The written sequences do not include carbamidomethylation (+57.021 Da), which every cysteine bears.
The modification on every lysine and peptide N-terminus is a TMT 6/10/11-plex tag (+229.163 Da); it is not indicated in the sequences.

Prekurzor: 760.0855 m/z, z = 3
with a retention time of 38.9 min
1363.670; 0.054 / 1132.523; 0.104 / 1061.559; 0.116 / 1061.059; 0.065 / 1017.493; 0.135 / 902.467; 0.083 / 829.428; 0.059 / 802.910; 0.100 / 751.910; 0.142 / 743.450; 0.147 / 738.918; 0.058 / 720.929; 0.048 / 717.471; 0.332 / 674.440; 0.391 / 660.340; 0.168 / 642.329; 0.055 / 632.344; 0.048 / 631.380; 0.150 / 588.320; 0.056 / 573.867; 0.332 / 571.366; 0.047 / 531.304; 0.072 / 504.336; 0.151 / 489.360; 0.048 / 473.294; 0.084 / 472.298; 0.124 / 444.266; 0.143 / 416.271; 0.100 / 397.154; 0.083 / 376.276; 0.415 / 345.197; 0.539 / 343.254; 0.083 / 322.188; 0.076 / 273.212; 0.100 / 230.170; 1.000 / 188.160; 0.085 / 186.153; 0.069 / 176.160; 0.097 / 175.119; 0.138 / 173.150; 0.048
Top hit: no peptide assigned

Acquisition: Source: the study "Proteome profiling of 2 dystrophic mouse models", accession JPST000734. Derived from Mus musculus. Conditions of this sample: strain: C57BL/6 background; material: tibialis anterior muscle; health: mixed: healthy and Duchenne muscular dystrophy models; time: 80 weeks of age; multiplexed genotypes: wild type, mdx, mdx52 (3 mice each); fraction: IEF fraction 19. Proteins were digested with trypsin. MS/MS on Q Exactive, fragmentation by HCD.